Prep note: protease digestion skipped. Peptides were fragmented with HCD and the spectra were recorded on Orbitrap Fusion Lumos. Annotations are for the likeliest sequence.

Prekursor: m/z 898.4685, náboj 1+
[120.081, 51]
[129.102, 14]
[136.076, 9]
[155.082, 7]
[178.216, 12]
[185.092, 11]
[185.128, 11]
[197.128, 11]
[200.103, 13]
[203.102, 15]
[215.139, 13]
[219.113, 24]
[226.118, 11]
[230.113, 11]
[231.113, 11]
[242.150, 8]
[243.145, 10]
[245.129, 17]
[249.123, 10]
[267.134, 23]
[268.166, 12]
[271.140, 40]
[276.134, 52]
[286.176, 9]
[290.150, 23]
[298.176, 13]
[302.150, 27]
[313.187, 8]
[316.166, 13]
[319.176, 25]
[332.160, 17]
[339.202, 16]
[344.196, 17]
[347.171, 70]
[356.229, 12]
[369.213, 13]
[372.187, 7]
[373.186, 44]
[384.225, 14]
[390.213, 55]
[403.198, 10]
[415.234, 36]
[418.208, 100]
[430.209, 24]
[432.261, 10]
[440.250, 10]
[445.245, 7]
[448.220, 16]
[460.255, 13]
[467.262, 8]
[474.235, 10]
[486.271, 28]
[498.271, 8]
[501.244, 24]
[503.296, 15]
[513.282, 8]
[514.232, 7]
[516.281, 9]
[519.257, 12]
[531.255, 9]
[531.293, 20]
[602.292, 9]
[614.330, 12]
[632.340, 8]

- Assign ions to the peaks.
  267.134 is y2+, 276.134 is b3+, 347.171 is b4+, 418.208 is b5+, 531.293 is b6+, 632.340 is b7+, 249.123 is y2-H2O+, 513.282 is b6-H2O+, 614.330 is b7-H2O+, 319.176 is a4+, 390.213 is a5+, 503.296 is a6+, 268.166 is int ALT-H2O, 286.176 is int ALT, 290.150 is int AFA, 120.081 is imm(F)

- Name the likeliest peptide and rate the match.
  GAFAALTTF
Confidence: 99%
Close rivals: -

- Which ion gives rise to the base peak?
  The identity of the m/z 418.208 peak is b5+: the first 5 residues (GAFAA), charge 1+.

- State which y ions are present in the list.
  y2.

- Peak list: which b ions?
  b3, b4, b5, b6 and b7.

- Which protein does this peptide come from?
  Long-chain-fatty-acid--CoA ligase 1 (ACSL1, P33121), residues 34 to 42.